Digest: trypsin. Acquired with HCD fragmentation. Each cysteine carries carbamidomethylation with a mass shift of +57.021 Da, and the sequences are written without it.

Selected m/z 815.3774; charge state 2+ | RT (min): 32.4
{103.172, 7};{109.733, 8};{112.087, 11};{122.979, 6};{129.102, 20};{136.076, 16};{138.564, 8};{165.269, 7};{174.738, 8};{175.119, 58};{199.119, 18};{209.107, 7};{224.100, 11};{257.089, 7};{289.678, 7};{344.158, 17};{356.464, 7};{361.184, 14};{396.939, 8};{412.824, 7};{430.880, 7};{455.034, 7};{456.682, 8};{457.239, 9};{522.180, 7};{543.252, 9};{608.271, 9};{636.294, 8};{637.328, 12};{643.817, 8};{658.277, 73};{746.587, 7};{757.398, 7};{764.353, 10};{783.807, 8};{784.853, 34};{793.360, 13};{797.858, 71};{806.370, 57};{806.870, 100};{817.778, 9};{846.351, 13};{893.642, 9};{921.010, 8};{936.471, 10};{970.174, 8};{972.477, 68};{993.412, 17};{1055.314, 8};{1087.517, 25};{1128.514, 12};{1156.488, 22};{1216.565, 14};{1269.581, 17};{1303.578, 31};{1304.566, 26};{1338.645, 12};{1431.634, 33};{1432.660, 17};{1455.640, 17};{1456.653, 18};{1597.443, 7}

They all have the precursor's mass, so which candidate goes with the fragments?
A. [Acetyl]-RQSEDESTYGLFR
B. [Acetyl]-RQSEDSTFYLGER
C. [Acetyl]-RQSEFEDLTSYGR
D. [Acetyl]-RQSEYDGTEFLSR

[Acetyl]-RQSEDSTFYLGER (B). In terms of matched b and y ions, the counts are 10 for A, 14 for B, 8 for C and 8 for D.

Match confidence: secure
Peak identities: 175.119 y1; 361.184 y3; 637.328 y5; 972.477 y8; 1087.517 y9; 1303.578 y11; 1431.634 y12; 199.119 b1; 543.252 b4; 658.277 b5; 846.351 b7; 1156.488 b9; 1269.581 b10; 1455.640 b12; 344.158 y3-NH3; 457.239 y4-NH3; 806.370 precursor-H2O^2+; 806.870 precursor-NH3^2+; 112.087 Imm-R-NH3; 136.076 Imm-Y; 1456.653 b12 isotope